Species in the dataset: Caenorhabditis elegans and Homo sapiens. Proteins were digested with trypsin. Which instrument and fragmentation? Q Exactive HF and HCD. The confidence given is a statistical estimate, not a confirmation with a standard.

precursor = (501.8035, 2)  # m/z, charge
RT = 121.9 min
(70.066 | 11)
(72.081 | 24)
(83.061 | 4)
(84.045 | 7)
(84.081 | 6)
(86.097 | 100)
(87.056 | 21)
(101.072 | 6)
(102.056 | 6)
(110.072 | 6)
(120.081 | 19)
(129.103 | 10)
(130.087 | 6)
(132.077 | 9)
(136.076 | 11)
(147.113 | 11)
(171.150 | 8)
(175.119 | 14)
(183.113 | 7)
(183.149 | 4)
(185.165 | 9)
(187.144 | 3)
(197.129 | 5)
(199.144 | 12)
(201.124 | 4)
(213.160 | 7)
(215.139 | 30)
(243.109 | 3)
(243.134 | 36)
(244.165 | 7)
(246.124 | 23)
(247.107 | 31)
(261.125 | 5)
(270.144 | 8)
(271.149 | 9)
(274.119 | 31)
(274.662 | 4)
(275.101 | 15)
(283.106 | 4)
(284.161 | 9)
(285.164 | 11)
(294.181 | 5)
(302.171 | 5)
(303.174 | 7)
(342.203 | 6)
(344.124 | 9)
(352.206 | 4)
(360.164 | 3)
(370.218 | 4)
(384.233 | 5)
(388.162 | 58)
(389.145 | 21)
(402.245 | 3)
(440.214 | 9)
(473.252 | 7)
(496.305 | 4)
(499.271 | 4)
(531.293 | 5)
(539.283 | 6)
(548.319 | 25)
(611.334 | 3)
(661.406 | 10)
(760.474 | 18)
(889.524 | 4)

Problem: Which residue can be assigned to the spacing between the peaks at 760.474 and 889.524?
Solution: The match is glutamate (E): gap 129.050, residue mass 129.043.

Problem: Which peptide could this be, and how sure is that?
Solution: LEVLPYIR (firm, 99%)

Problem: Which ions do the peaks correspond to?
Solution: imm L/I 86.10; b2 243.13; a2 215.14; y4 548.32; imm V 72.08; y6 760.47; y1 175.12; imm Y 136.08; imm P 70.07; y5 661.41; imm E-H2O 84.05; b3 342.20; imm E 102.06; y4-NH3 531.29; y4^2+ 274.66; y7 889.52